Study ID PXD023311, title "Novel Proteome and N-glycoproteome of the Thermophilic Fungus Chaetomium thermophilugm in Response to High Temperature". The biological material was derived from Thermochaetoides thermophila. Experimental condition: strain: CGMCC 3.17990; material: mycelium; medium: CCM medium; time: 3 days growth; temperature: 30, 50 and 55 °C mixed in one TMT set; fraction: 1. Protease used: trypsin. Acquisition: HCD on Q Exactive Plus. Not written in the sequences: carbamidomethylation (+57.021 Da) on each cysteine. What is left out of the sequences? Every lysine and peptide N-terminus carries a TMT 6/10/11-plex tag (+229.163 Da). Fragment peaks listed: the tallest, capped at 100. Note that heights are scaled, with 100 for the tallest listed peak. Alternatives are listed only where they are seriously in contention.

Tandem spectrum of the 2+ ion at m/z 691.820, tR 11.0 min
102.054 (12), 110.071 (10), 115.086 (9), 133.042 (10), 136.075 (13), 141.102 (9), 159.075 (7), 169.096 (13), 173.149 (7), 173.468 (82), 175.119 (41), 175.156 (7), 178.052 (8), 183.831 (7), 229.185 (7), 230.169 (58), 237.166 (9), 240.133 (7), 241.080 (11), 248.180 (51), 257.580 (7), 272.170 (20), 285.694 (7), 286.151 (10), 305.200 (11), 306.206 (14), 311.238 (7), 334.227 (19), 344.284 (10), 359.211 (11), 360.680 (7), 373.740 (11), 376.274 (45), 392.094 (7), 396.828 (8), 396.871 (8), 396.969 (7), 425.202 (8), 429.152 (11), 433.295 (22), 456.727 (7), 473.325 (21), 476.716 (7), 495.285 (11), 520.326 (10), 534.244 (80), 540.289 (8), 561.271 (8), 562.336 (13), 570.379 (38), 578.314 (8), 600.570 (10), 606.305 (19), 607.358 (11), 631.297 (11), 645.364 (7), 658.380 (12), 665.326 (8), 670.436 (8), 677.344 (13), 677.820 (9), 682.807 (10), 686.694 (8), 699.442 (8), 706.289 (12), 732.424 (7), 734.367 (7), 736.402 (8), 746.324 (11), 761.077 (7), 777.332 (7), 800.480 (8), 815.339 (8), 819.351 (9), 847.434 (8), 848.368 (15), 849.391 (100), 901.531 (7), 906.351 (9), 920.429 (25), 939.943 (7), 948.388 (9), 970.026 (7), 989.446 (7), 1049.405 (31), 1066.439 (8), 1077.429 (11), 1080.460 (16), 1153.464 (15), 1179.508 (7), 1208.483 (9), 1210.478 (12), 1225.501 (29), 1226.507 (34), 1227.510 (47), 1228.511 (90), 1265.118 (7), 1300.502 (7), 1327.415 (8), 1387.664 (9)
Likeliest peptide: SW(+31.99)AAGDACQR (prob. 90%)
Modifications: dioxidation on W2
Explained intensity: 30%
Protein match: 2-methylcitrate dehydratase-like protein (CTHT_0013170, G0S1D1)
Protein positions: 295-304
Protein's organism: Chaetomium thermophilum
Labelled peaks:
m/z 133.042: Imm-C(cam)
m/z 175.119: y1
m/z 230.169: whole tag
m/z 286.151: y2-NH3
m/z 534.244: y4
m/z 578.314: a3
m/z 606.305: b3
m/z 677.344: b4
m/z 682.807: precursor-H2O(2+)
m/z 706.289: y6
m/z 734.367: b5
m/z 777.332: y7
m/z 848.368: y8
m/z 849.391: b6
m/z 920.429: b7
m/z 1049.405: y9-NH3
m/z 1066.439: y9
m/z 1080.460: b8